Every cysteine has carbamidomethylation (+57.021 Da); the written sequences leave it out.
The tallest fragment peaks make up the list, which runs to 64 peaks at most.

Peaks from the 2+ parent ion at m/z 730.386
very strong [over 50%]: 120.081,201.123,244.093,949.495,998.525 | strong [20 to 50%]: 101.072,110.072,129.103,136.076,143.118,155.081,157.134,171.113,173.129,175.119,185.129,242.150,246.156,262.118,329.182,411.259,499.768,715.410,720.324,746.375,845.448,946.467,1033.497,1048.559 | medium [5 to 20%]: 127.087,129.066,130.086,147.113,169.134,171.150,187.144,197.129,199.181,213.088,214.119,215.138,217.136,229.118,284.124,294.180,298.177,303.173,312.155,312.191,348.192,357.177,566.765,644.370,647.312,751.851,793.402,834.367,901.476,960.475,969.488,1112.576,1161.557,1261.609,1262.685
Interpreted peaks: 175.119 y1 +R; 246.156 y2 +A; 644.370 y6; 715.410 y7 +A; 901.476 y9 +GE; 998.525 y10 +P; 499.768 y10^2; 1112.576 y11 +N; 201.123 b2 +SL; 348.192 b3 +F; 173.129 a2; 242.150 internal-AGL; 284.124 internal-PGE; 120.081 Imm-F
Rank 1: SLFNPGEAGLVEAR - good, 90%
Formula: C64H102N18O21
Intensity explained: 33%
Precursor neutral mass: 1458.757 Da
Apparently also in the isolation window: VPTLVGVSSLTTER (2+, m/z 729.91): 197.129 b2; 298.177 b3; 411.259 b4; 793.402 y7; 949.495 y9; 1048.559 y10

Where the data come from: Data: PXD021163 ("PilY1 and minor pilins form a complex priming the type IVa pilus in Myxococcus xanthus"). This one is from Myxococcus xanthus DK 1622. Conditions of this sample: strain: DK1622 derivative. Peptides were produced with trypsin as the protease. The measurements were made on Q Exactive.